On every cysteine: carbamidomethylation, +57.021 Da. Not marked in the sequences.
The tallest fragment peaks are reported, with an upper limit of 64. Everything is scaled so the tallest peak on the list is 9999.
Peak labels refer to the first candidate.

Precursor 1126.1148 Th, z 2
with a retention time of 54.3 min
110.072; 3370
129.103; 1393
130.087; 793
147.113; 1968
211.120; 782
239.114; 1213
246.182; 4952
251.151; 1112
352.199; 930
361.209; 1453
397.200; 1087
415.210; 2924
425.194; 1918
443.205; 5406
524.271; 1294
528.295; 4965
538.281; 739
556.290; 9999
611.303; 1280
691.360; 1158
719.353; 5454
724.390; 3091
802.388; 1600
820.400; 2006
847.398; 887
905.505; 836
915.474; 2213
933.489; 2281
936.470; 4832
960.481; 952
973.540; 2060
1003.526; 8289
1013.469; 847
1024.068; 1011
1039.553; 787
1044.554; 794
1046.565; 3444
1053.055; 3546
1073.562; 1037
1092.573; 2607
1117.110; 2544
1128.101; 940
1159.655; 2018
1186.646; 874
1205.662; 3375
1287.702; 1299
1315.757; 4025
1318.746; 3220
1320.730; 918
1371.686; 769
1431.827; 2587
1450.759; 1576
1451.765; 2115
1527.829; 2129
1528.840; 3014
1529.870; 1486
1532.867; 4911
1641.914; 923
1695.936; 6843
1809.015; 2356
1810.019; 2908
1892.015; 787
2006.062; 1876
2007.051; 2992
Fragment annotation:
mz,ion
147.113,y1 +K
246.182,y2 +V
361.209,y3 +D
524.271,y4 +Y
611.303,y5 +S
724.390,y6 +L
936.470,y8 +PD
1092.573,y9 +R
1205.662,y10 +L
1318.746,y11 +I
1431.827,y12 +L
1532.867,y13 +T
1695.936,y14 +Y
1809.015,y15 +L
973.540,y16^2+ +H
1024.068,y17^2+ +T
443.205,b4
556.290,b5 +L
719.353,b6 +Y
820.400,b7 +T
933.489,b8 +L
1046.565,b9 +I
1159.655,b10 +L
1315.757,b11 +R
1527.829,b13 +PD
1003.526,b17^2+
1053.055,b18^2+ +V
129.103,y1-H2O
130.087,y1-NH3
425.194,b4-H2O
538.281,b5-H2O
802.388,b7-H2O
915.474,b8-H2O
1044.554,b18-NH3^2+
415.210,a4
528.295,a5
691.360,a6
1117.110,p-H2O^2+
211.120,int TH-CO
239.114,int TH
251.151,int HL
352.199,int THL
110.072,imm(H)
1528.840,b13 isotope
1810.019,y15 isotope
Shortlist:
1. GFTHLYTLILRPDLSYDVK 0.99
PTMs: none
Molecular formula: C106H163N25O29
Calculated monoisotopic mass: 2250.2049 Da
Mass error: +4.5 ppm
Explained intensity: 85%
Protein match: Calreticulin-3 (CALR3, Q96L12)
Residues: 167-185
Measured neutral mass: 2250.215 Da
Residues whose order the peaks leave open: G1-F2, P12-D13

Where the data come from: Sampled organism(s): Homo sapiens. Method used for fragmentation: HCD.